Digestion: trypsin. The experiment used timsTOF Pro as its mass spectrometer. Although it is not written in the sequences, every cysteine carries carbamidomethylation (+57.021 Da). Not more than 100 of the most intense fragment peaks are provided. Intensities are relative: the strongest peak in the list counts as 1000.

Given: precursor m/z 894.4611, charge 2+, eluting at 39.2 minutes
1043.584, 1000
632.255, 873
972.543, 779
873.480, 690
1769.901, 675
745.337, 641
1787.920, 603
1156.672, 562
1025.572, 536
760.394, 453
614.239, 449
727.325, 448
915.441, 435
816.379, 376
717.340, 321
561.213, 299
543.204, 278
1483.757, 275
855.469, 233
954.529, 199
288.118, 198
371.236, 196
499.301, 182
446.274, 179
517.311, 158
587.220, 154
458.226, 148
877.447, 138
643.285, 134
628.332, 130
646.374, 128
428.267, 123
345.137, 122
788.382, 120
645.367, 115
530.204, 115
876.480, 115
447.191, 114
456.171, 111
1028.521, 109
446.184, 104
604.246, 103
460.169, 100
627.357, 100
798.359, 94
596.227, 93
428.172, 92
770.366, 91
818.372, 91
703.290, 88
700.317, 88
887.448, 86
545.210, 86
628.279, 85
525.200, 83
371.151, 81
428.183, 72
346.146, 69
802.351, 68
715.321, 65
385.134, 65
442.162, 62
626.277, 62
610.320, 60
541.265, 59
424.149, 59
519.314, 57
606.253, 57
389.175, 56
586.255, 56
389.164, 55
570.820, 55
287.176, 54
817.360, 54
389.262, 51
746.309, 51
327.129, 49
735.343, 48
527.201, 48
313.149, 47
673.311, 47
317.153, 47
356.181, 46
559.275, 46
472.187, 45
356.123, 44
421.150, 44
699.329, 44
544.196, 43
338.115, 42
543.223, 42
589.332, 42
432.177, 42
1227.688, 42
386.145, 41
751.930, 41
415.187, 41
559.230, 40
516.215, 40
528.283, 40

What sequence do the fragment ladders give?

The precursor, m/z 894.4611 with charge state 2+, has neutral mass 1786.908 Da.

y series, C-terminal residue first, counted from water plus a proton (19.018):
y(n) 446.274: +427.256 = an unread stretch
y(n) 517.311: +71.037 = A
y(n) 645.367: +128.056 = Q
y(n) 760.394: +115.027 = D
y(n) 873.480: +113.086 = L/I
y(n) 972.543: +99.063 = V
y(n) 1043.584: +71.041 = A
y(n) 1156.672: +113.088 = L/I
Delta (MH+ - last y): 631.24 = an unread stretch

b ions in order from the N-terminus, measured from a proton (1.007):
b(n) 288.118: +287.111 = a gap that could be T + W
b(n) 389.164: +101.046 = T
b(n) 446.184: +57.020 = G
b(n) 561.213: +115.029 = D
b(n) 632.255: +71.042 = A
b(n) 745.337: +113.082 = L/I
b(n) 816.379: +71.042 = A
b(n) 915.441: +99.062 = V
b(n) 1028.521: +113.080 = L/I

Putting the steps together: [287.111 Da]TGDALAVLDQA[427.256 Da]. This is not a full sequence. Mass does not tell L from I, so L stands for either.

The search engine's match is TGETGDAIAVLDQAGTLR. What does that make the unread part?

TGE weighs 287.112, for the gap of 287.111.
GTLR weighs 427.254, for the gap of 427.256.
Total: 1786.906 Da calculated, 1786.908 Da from the precursor.

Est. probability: 0.99
Identified fragments: 288.12 = b3, 371.15 = b4-H2O, 371.24 = y3-H2O, 389.16 = b4, 428.18 = b5-H2O, 428.27 = y4-H2O, 446.18 = b5, 446.27 = y4, 499.30 = y5-H2O, 517.31 = y5, 543.20 = b6-H2O, 561.21 = b6, 614.24 = b7-H2O, 627.36 = y6-H2O, 628.33 = y6-NH3, 632.26 = b7, 645.37 = y6, 717.34 = a8, 727.33 = b8-H2O, 745.34 = b8, 760.39 = y7, 788.38 = a9, 798.36 = b9-H2O, 816.38 = b9, 855.47 = y8-H2O, 873.48 = y8, 887.45 = a10, 915.44 = b10, 954.53 = y9-H2O, 972.54 = y9, 1025.57 = y10-H2O, 1028.52 = b11, 1043.58 = y10, 1156.67 = y11, 1227.69 = y12, 1483.76 = y15-NH3, 1787.92 = parent